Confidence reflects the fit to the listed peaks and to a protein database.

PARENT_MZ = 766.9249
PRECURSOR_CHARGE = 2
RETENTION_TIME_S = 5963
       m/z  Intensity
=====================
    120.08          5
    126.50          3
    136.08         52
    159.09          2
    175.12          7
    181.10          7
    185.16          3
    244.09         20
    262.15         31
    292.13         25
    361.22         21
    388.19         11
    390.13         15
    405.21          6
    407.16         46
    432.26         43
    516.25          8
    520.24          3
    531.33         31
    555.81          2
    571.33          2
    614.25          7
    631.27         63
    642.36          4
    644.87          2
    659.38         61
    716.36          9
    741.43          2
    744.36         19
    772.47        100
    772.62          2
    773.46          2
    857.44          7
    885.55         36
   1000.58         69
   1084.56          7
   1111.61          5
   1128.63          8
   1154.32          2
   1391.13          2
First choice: QIYQDIIQVAVSR
Reliability: firm
Lower-ranked matches: none
Elemental formula: C68H113N19O21
Calculated mass: 1531.8358 Da
Explained intensity: 90%
Measured neutral mass: 1531.835 Da
Annotation: 175.12 [y1], 262.15 [y2], 361.22 [y3], 432.26 [y4], 531.33 [y5], 659.38 [y6], 772.47 [y7], 885.55 [y8], 1000.58 [y9], 405.21 [b3], 642.36 [y6-NH3], 1111.61 [y10-NH3], 555.81 [y10-H2O++], 388.19 [b3-NH3], 516.25 [b4-NH3], 631.27 [b5-NH3], 744.36 [b6-NH3], 857.44 [b7-NH3], 1084.56 [b9-NH3], 244.09 [int(QD)], 292.13 [int(YQ)], 407.16 [int(YQD)], 520.24 [int(IYQD)], 136.08 [Imm-Y]

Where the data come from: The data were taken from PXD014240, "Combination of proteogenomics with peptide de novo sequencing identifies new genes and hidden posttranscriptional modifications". The sample was sourced from Sordaria macrospora. Conditions of this sample: strain: R19027 (wild type); genotype: wild type; genome: PRJNA391581; material: mycelium; time: 7 days; medium: BMM liquid medium; method: trypsin digestion, pH 8. The sample was digested using trypsin.